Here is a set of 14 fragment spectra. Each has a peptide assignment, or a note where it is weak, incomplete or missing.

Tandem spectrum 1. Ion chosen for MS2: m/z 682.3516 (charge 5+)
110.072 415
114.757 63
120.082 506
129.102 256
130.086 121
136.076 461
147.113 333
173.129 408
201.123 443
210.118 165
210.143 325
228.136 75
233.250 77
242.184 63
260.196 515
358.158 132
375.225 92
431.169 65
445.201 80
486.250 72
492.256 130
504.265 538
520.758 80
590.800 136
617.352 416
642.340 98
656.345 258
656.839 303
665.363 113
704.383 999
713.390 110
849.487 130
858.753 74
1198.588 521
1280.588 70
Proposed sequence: DRFVLSAGHGSALLYSM[Oxidation]LHLSGFDLSIEDLK
Probability: 90%
Mass error: -0.4 ppm
Intensity explained: 80%
Neutral mass: 3406.722 Da
Stretches of unproven order: D1-H9, S11-A12, L14-L25
Ion assignments: imm(H) at 110.072, imm(F) at 120.082, y1-H2O at 129.102, y1-NH3 at 130.086, imm(Y) at 136.076, y1 at 147.113, int. LS-CO at 173.129, int. LS at 201.123, y2-H2O at 242.184, y2 at 260.196, int. IED at 358.158, y3 at 375.225, y4-H2O at 486.250, b9(2+) at 492.256, y4 at 504.265, b10(2+) at 520.758, b12-H2O(2+) at 590.800, y5 at 617.352, b13(2+) at 656.345, y6 at 704.383, b12 at 1198.588

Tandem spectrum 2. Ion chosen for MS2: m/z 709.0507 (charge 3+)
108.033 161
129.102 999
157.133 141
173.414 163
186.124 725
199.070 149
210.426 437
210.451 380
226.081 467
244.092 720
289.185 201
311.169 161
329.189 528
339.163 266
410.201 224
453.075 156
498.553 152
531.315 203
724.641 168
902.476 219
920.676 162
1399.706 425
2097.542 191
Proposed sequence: ENIAIGKPDATLEEIIEAAK
Probability: 90%
Mass error: -0.5 ppm
Intensity explained: 50%
Neutral mass: 2124.130 Da
Stretches of unproven order: E1-N2, I3-K7, P8-L12, E13-I15, I16-E17, A18-K20
Ion assignments: y1-H2O at 129.102, b2-H2O at 226.081, b2 at 244.092, y3 at 289.185, b3-H2O at 339.163, b4-H2O at 410.201, y5 at 531.315, y8 at 902.476, y13 at 1399.706

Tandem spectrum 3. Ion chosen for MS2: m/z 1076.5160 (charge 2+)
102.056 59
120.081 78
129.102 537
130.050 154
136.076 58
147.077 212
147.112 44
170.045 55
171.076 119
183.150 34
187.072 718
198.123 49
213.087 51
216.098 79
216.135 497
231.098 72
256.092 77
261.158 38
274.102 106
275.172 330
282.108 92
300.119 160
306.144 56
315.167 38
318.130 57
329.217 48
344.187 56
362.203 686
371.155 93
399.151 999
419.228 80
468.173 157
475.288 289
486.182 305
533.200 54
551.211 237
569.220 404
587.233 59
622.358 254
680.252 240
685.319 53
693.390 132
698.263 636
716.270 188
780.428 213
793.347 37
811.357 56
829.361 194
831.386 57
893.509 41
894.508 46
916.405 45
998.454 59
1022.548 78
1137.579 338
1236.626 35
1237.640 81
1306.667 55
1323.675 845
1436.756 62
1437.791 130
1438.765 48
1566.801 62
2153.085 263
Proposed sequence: [Gln->pyro-Glu]-QTGESTEISVDELSAFISKQ
Probability: 99%
Mass error: -2.1 ppm
Intensity explained: 79%
Neutral mass: 2151.017 Da
Stretches of unproven order: Q1-T2, G3-E4
Ion assignments: imm(E) at 102.056, imm(F) at 120.081, y1-NH3 at 130.050, y1 at 147.077, int. GE at 187.072, int. SK-H2O at 198.123, b2 at 213.087, int. SK at 216.135, int. TE at 231.098, int. GES-H2O at 256.092, int. FI at 261.158, int. GES at 274.102, y2 at 275.172, int. EST-H2O at 300.119, int. SAF at 306.144, int. EST at 318.130, int. ISK at 329.217, y3-H2O at 344.187, y3 at 362.203, a4 at 371.155, b4 at 399.151, int. LSAF at 419.228, b5-H2O at 468.173, y4 at 475.288, b5 at 486.182, b6-H2O at 569.220, b6 at 587.233, y5 at 622.358, y6 at 693.390, b7-H2O at 698.263, b7 at 716.270, y7 at 780.428, b8-H2O at 811.357, b8 at 829.361, y8 at 893.509, y8 13C at 894.508, b9 at 916.405, y9 at 1022.548, y10 at 1137.579, y11 at 1236.626, y12-NH3 at 1306.667, y12 at 1323.675, y13 at 1436.756

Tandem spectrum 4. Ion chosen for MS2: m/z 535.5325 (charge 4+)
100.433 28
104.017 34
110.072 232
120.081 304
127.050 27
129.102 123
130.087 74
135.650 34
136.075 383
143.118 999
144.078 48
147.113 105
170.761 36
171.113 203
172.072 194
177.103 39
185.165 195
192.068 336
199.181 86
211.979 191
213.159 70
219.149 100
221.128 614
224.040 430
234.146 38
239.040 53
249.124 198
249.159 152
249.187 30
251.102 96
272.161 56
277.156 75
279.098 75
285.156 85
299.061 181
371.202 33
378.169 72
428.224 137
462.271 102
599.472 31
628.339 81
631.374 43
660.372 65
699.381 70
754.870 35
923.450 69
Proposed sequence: GITFVIITHDDEVASIGHSK
Probability: 90%
Mass error: +0.1 ppm
Intensity explained: 39%
Neutral mass: 2138.101 Da
Stretches of unproven order: G1-I2, F4-I6, I7-V13, S15-I16
Ion assignments: imm(H) at 110.072, imm(F) at 120.081, y1-H2O at 129.102, y1-NH3 at 130.087, a2 at 143.118, y1 at 147.113, b2 at 171.113, y3-H2O(2+) at 177.103, y2 at 234.146, b3 at 272.161, y3 at 371.202, y4 at 428.224, y6 at 628.339, b6 at 631.374, y7 at 699.381, y14(2+) at 754.870

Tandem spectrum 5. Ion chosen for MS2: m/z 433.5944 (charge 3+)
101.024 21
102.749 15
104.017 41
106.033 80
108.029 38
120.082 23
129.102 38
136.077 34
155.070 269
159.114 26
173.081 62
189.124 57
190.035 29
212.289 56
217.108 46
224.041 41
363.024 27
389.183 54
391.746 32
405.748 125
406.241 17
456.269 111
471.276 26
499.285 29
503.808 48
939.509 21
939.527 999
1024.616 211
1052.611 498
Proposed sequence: IKQALIDELQK
Probability: 90%
Mass error: +0.6 ppm
Intensity explained: 15%
Neutral mass: 1297.761 Da
Stretches of unproven order: I1-D7, Q10-K11
Ion assignments: y1-H2O at 129.102, b7(2+) at 391.746, b8(2+) at 456.269, y4-H2O at 499.285, b9-H2O(2+) at 503.808, b9 at 1024.616

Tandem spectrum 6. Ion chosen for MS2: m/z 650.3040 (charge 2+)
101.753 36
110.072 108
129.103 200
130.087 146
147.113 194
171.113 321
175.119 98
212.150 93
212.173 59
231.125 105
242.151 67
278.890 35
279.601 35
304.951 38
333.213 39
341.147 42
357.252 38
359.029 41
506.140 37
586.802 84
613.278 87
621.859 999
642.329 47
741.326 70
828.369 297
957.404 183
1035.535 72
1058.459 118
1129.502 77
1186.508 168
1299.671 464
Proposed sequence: IGATESQC[+71.0371]TYR
Probability: 90%
Neutral mass: 1298.593 Da
Ion assignments: b2 at 171.113, y1 at 175.119, b3 at 242.151, y4 at 613.278, y5 at 741.326, y6 at 828.369, y7 at 957.404, y8 at 1058.459, y9 at 1129.502, y10 at 1186.508

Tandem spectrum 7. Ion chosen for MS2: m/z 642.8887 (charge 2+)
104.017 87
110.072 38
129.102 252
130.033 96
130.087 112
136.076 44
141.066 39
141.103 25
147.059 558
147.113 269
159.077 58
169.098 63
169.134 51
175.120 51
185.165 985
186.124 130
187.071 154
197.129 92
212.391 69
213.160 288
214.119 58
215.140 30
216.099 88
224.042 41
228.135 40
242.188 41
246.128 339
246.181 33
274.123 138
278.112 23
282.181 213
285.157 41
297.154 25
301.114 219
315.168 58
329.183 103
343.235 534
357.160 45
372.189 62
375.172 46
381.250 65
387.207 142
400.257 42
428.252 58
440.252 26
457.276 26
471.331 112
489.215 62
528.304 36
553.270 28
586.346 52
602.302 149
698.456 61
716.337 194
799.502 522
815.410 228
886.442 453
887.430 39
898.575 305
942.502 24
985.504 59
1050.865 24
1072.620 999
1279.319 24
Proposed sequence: LVC[+71.0371]VTNLKPVK
Probability: 90%
Neutral mass: 1283.763 Da
Ion assignments: y1-H2O at 129.102, y1-NH3 at 130.087, y1 at 147.113, int. PV-CO at 169.134, a2 at 185.165, int. PV at 197.129, b2 at 213.160, int. TN at 216.099, int. NL at 228.135, int. LK at 242.188, int. VC[+71.0371]-CO at 246.128, y2 at 246.181, int. VC[+71.0371] at 274.123, int. VTN-H2O at 297.154, int. VTN at 315.168, int. TNL at 329.183, y3 at 343.235, int. C[+71.0371]VT-H2O at 357.160, int. C[+71.0371]VT at 375.172, b3 at 387.207, y7(2+) at 400.257, int. VTNL at 428.252, int. TNLK at 457.276, y4 at 471.331, int. C[+71.0371]VTN at 489.215, y9-NH3(2+) at 528.304, y10(2+) at 586.346, y6 at 698.456, y7 at 799.502, y8 at 898.575, y9 at 1072.620

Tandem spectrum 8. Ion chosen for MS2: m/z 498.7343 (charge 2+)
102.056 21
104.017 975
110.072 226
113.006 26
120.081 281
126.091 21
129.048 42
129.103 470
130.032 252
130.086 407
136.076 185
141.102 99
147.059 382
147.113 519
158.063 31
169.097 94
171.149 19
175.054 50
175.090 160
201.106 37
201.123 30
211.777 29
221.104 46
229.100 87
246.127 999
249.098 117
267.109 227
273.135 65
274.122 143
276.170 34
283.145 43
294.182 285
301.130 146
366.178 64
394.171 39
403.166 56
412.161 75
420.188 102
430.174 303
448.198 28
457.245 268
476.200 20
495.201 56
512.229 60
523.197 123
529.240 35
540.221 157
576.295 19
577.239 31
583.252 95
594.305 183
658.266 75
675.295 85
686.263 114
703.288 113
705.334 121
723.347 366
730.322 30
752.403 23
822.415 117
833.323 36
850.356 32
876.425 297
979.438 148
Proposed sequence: C[+71.0371]VEHYFK
Probability: 90%
Neutral mass: 995.454 Da
Ion assignments: imm(E) at 102.056, imm(H) at 110.072, imm(F) at 120.081, y1-H2O at 129.103, y1-NH3 at 130.086, imm(Y) at 136.076, a1 at 147.059, y1 at 147.113, a2 at 246.127, int. EH-H2O at 249.098, int. EH at 267.109, int. HY-CO at 273.135, b2 at 274.122, y2-H2O at 276.170, y2 at 294.182, int. HY at 301.130, int. VEH at 366.178, b3 at 403.166, int. EHY-H2O at 412.161, int. EHY at 430.174, int. HYF at 448.198, y3 at 457.245, a4 at 512.229, int. VEHY at 529.240, b4 at 540.221, y4-H2O at 576.295, int. EHYF at 577.239, y4 at 594.305, a5 at 675.295, b5 at 703.288, y5-H2O at 705.334, y5 at 723.347, y6 at 822.415, b6 at 850.356

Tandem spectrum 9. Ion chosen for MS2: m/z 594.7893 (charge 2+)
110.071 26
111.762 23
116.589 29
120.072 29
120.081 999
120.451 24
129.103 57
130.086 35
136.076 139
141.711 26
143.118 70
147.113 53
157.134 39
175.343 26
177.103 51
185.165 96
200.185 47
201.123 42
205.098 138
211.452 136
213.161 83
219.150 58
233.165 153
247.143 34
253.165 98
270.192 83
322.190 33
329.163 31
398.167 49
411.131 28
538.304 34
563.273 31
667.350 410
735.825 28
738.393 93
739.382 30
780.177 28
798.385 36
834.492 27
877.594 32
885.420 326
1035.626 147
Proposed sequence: FGVSEMTVYR
Probability: 90%
Mass error: -0.4 ppm
Intensity explained: 45%
Neutral mass: 1187.564 Da
Stretches of unproven order: F1-G2, E5-M6, T7-R10
Ion assignments: imm(F) at 120.081, imm(Y) at 136.076, a2 at 177.103, int. TV at 201.123, b2 at 205.098, y4 at 538.304, y6 at 798.385, y7 at 885.420

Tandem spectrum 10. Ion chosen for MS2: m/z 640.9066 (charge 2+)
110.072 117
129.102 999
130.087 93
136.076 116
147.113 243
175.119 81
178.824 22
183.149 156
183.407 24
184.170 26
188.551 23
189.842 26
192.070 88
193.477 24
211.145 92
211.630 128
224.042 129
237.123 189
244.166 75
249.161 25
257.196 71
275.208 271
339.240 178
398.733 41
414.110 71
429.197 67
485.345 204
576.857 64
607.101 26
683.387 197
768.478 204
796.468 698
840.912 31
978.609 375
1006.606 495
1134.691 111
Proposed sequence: RVAEGLGLPIKK
Probability: 90%
Mass error: +0.8 ppm
Intensity explained: 76%
Neutral mass: 1279.799 Da
Stretches of unproven order: R1-G7, P9-I10
Ion assignments: y1-H2O at 129.102, y1-NH3 at 130.087, y1 at 147.113, int. LP-CO at 183.149, int. LP at 211.145, y2-H2O at 257.196, y2 at 275.208, int. PIK at 339.240, y4 at 485.345, b7 at 683.387, a8 at 768.478, b8 at 796.468, a10 at 978.609, b10 at 1006.606, b11 at 1134.691

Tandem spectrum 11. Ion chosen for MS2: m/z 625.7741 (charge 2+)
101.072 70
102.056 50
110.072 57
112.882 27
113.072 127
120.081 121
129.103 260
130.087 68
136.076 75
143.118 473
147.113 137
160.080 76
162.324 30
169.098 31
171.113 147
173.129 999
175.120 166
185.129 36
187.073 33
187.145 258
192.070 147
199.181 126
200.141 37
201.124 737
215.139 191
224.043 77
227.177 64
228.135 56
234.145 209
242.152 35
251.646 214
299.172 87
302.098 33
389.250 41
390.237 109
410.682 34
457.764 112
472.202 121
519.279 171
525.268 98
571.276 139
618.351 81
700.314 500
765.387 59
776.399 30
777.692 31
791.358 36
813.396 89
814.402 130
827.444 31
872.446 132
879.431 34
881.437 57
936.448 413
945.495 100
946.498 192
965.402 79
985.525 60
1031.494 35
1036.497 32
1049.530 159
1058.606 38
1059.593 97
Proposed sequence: DAVC[+71.0371]GWMQNR
Probability: 90%
Neutral mass: 1249.534 Da
Ion assignments: imm(Q) at 101.072, y1 at 175.120, b2 at 187.073, y6 at 791.358, y7 at 965.402

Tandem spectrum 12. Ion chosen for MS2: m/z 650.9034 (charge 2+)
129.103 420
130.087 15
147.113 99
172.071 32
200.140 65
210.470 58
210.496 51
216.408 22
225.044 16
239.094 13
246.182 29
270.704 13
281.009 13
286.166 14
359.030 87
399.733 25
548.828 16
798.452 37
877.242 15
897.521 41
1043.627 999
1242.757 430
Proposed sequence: KKILVDMINVK
Probability: 60%
Neutral mass: 1299.792 Da
Ion assignments: y1-H2O at 129.103, y1-NH3 at 130.087, y1 at 147.113, y2 at 246.182

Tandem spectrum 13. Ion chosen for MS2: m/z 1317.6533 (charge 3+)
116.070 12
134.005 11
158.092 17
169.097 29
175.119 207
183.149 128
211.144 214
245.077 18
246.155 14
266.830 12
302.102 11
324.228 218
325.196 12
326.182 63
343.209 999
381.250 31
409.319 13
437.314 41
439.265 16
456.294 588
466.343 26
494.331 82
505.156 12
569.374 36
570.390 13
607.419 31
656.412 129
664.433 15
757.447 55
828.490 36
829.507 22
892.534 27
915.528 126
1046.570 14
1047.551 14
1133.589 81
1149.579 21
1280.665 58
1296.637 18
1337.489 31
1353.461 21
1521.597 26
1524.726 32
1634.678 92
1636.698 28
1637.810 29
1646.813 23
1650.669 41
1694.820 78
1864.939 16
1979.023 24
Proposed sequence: WVGM[+15.9949]C[+71.0371]GEMAGDEIAIPILLGLGLDEFSMSATSILPAR
Probability: 45%
Other candidates: WVGMC[+71.0371]GEM[+15.9949]AGDEIAIPILLGLGLDEFSMSATSILPAR (prob. 45%)
Neutral mass: 3949.938 Da
Ion assignments for the leading candidate: y1-NH3 at 158.092, int. PA at 169.097, y1 at 175.119, int. IP-CO at 183.149, int. IP at 211.144, int. DE at 245.077, y2 at 246.155, int. IPI at 324.228, y3-H2O at 325.196, y3-NH3 at 326.182, y3 at 343.209, int. IPIL at 437.314, y4-NH3 at 439.265, y4 at 456.294, int. PILLG at 494.331, y5 at 569.374, int. PILLGL at 607.419, y6 at 656.412, y7 at 757.447, y8 at 828.490, y9 at 915.528, y10 at 1046.570, y11 at 1133.589, y12 at 1280.665, y14 at 1524.726, y15 at 1637.810, b15 at 1650.669, y16 at 1694.820, y18 at 1864.939

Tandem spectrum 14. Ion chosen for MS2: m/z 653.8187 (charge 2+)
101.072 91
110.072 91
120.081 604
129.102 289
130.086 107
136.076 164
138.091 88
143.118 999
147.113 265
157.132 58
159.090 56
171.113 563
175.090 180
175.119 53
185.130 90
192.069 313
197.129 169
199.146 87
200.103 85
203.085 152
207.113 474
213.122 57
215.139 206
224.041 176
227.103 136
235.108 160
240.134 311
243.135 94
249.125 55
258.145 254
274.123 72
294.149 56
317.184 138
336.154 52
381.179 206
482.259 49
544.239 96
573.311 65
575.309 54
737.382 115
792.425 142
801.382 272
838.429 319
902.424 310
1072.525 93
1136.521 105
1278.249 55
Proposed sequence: GLSFTGSLYSM[Oxidation]K
Probability: 99%
Mass error: -3.5 ppm
Intensity explained: 70%
Neutral mass: 1305.623 Da
Stretches of unproven order: G1-L2, G6-L8
Ion assignments: imm(F) at 120.081, y1-H2O at 129.102, y1-NH3 at 130.086, imm(Y) at 136.076, a2 at 143.118, y1 at 147.113, b2 at 171.113, int. SF-CO at 207.113, int. SF at 235.108, b3-H2O at 240.134, int. FT at 249.125, b3 at 258.145, y2 at 294.149, y3-CH4SO at 317.184, int. SFT at 336.154, y3 at 381.179, y4 at 544.239, y7-CH4SO at 737.382, y7 at 801.382, y8-CH4SO at 838.429, y8 at 902.424, y10-CH4SO at 1072.525, y10 at 1136.521

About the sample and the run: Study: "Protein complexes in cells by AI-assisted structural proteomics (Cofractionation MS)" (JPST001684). Species: Bacillus subtilis subsp. subtilis str. 168. enzyme=trypsin. The data come from Q Exactive.